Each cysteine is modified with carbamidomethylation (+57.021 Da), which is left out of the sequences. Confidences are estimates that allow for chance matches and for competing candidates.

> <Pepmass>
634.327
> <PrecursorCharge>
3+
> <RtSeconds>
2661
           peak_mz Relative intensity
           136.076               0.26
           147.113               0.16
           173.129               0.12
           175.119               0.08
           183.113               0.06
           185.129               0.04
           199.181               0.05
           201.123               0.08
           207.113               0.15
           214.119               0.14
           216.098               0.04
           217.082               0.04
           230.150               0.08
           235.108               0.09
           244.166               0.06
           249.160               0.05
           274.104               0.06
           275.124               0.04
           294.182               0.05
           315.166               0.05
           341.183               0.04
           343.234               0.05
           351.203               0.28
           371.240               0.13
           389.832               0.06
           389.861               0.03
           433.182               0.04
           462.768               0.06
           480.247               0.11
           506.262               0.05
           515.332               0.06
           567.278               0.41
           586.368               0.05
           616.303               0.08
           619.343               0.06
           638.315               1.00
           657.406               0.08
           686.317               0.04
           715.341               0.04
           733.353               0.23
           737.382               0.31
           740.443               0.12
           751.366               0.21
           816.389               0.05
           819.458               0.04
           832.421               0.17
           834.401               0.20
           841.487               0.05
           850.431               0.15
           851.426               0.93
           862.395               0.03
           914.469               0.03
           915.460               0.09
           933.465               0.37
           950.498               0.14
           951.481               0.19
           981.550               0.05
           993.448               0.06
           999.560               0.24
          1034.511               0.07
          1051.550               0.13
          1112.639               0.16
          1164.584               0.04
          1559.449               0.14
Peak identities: 147.113 [y1 +K], 294.182 [y2 +F], 351.203 [y3 +G], 480.247 [y4 +E], 567.278 [y5 +S], 638.315 [y6 +A], 737.382 [y7 +V], 851.426 [y8 +N], 950.498 [y9 +V], 1051.550 [y10 +T], 230.150 [b2 +TK], 506.262 [b4 +FE], 751.366 [b7 +SGT], 850.431 [b8 +V], 951.481 [b9 +T], 1164.584 [b11 +VN], 834.401 [y8-17], 1034.511 [y10-17], 733.353 [b7-18], 832.421 [b8-18], 933.465 [b9-18], 173.129 [internal TV-28], 183.113 [internal TV-18], 201.123 [internal TV], 214.119 [internal VN], 217.082 [internal ES], 274.104 [internal ESG], 315.166 [internal TVN]
Leading candidate: TKFESGTVTVNVASEGFK
Confidence: 99%
Formula: C84H133N21O29
Intensity explained: 68%
Source protein: Beta-galactosidase (lacZ, A0A0B7GXG2)
Location: 729-746
Observed mass: 1899.959 Da

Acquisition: Sample details: organism: Treponema phagedenis; material: cell pellet. Digestion of the proteins employed trypsin. Recorded on Q Exactive.